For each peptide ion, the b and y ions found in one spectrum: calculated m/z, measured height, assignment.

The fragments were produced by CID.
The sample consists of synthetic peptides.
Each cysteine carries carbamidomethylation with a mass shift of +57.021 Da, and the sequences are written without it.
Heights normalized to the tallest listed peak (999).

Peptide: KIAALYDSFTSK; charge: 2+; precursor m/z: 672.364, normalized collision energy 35
234.145	37	y2
242.186	49	b2
313.223	42	b3
335.193	60	y3
384.261	77	b4
388.221	1	b7²⁺
480.737	32	y8²⁺
482.261	31	y4
497.345	223	b5
516.256	4	y9²⁺
569.293	443	y5
599.311	8	b11²⁺
608.316	18	y11²⁺
660.408	94	b6
684.320	183	y6
775.435	319	b7
847.383	702	y7
862.467	22	b8
960.467	388	y8
1009.535	52	b9
1031.504	302	y9
1102.542	999	y10
1110.583	84	b10
1197.615	74	b11
1215.626	482	y11

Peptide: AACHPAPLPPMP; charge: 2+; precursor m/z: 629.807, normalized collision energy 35
247.111	6	y2
303.112	1	b3
304.634	2	b6²⁺
344.164	27	y3
353.160	4	b7²⁺
440.171	36	b4
441.217	556	y4
458.229	17	b9²⁺
506.755	85	b10²⁺
537.224	25	b5
554.301	17	y5
558.770	95	y10²⁺
572.276	999	b11²⁺
594.289	24	y11²⁺
608.261	104	b6
651.353	47	y6
705.314	5	b7
722.391	35	y7
818.398	637	b8
819.443	204	y8
915.451	48	b9
956.502	5	y9
1012.503	7	b10
1116.533	4	y10
1143.544	146	b11
1187.570	1	y11

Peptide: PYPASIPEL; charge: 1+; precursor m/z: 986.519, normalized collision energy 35
358.176	152	b3
358.197	152	y3
429.213	296	b4
471.281	38	y4
516.245	97	b5
558.313	2	y5
629.329	999	b6
629.350	999	y6
726.382	512	b7
726.403	512	y7
855.425	136	b8
889.467	21	y8

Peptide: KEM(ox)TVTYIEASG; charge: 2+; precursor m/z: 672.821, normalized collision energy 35
234.108	21	y3
258.145	17	b2
363.151	100	y4
405.180	13	b3
435.207	4	b7²⁺
476.235	58	y5
491.749	31	b8²⁺
506.228	22	b4
556.271	147	b9²⁺
591.789	514	b10²⁺
605.296	411	b5
635.305	999	b11²⁺
639.298	90	y6
706.344	101	b6
740.346	293	y7
839.415	17	y8
869.407	111	b7
940.462	19	y9
982.491	295	b8
1087.498	28	y10
1111.534	164	b9
1182.571	97	b10
1216.540	16	y11

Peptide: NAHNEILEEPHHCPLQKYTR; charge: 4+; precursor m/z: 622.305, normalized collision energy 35
175.119	3	y1
186.087	7	b2
219.098	5	b4²⁺
220.119	2	y3²⁺
270.161	19	y6³⁺
276.167	35	y2
284.166	16	y4²⁺
323.146	55	b3
340.162	30	b6²⁺
348.195	13	y5²⁺
355.855	15	y8³⁺
396.704	44	b7²⁺
401.541	56	y9³⁺
404.737	45	y6²⁺
437.189	59	b4
439.230	157	y3
447.228	220	y10³⁺
453.264	43	y7²⁺
461.225	39	b8²⁺
474.557	67	b12³⁺
479.579	999	y11³⁺
522.593	319	y12³⁺
527.900	81	b13³⁺
533.279	203	y8²⁺
560.251	183	b14³⁺
565.607	72	y13³⁺
566.232	178	b5
567.325	170	y4
574.273	126	b10²⁺
601.809	397	y9²⁺
603.302	243	y14³⁺
640.996	189	y15³⁺
642.802	38	b11²⁺
670.338	168	y10²⁺
679.316	168	b6
683.330	66	b17³⁺
695.383	145	y5
711.331	112	b12²⁺
718.864	436	y11²⁺
722.025	572	y17³⁺
737.685	50	b18³⁺
767.711	563	y18³⁺
783.386	111	y12²⁺
791.347	98	b13²⁺
791.390	98	y19³⁺
792.400	95	b7
808.468	43	y6
839.873	154	b14²⁺
847.907	173	y13²⁺
896.415	48	b15²⁺
904.449	300	y14²⁺
905.520	242	y7
921.442	156	b8
960.991	79	y15²⁺
1024.492	28	b17²⁺
1025.512	29	y16²⁺
1050.485	135	b9
1065.551	21	y8
1082.534	16	y17²⁺
1147.538	17	b10
1156.547	4	b19²⁺
1186.582	4	y19²⁺
1202.610	9	y9
1284.597	5	b11
1339.669	2	y10
1421.656	2	b12

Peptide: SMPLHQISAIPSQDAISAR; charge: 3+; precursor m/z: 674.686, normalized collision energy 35
219.080	6	b2
246.156	17	y2
259.158	4	y5²⁺
316.133	17	b3
333.188	65	y3
380.701	35	y7²⁺
404.213	13	b7²⁺
424.217	14	y8²⁺
429.217	33	b4
446.272	50	y4
472.743	974	y9²⁺
483.247	183	b9²⁺
517.309	86	y5
529.285	97	y10²⁺
539.789	636	b10²⁺
566.276	12	b5
588.316	74	b11²⁺
608.320	86	y12²⁺
631.832	88	b12²⁺
632.336	72	y6
695.861	28	b13²⁺
728.891	9	y14²⁺
753.375	42	b14²⁺
760.395	66	y7
788.893	40	b15²⁺
797.421	110	y15²⁺
807.418	44	b7
845.435	81	b16²⁺
847.427	49	y8
894.450	37	b8
902.489	164	y17²⁺
924.470	27	b18²⁺
944.480	999	y9
965.487	197	b9
1057.564	19	y10
1078.571	529	b10
1128.601	11	y11
1175.624	9	b11
1215.633	9	y12
1262.656	2	b12

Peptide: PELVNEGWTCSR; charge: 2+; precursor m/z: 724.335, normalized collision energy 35
227.103	158	b2
262.151	29	y2
340.187	282	b3
422.182	130	y3
439.255	148	b4
448.190	3	y7²⁺
505.211	16	y8²⁺
523.229	383	y4
553.298	56	b5
554.746	20	y9²⁺
611.288	30	y10²⁺
675.809	12	y11²⁺
682.341	175	b6
709.309	175	y5
739.362	15	b7
766.330	768	y6
895.373	304	y7
925.441	60	b8
1009.416	999	y8
1026.489	31	b9
1108.484	371	y9
1186.520	13	b10
1221.568	325	y10
1273.552	14	b11
1350.611	34	y11

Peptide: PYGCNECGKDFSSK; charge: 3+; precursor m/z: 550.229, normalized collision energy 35
161.092	1	y3²⁺
234.145	45	y2
234.626	45	y4²⁺
261.123	79	b2
292.140	1	y5²⁺
318.145	19	b3
321.177	21	y3
356.187	3	y6²⁺
384.698	14	y7²⁺
464.713	3	y8²⁺
468.245	161	y4
478.175	24	b4
529.235	16	y9²⁺
583.272	74	y5
591.221	120	b10²⁺
592.218	93	b5
664.755	9	b11²⁺
666.271	40	y11²⁺
694.782	999	y12²⁺
708.271	10	b12²⁺
711.367	13	y6
721.261	48	b6
751.787	10	b13²⁺
768.389	94	y7
776.314	891	y13²⁺
881.292	13	b7
928.419	38	y8
938.313	8	b8
1057.462	8	y9
1066.408	5	b9
1171.505	9	y10
1181.435	2	b10
1328.503	1	b11
1331.536	1	y11
1388.557	1	y12
1415.536	1	b12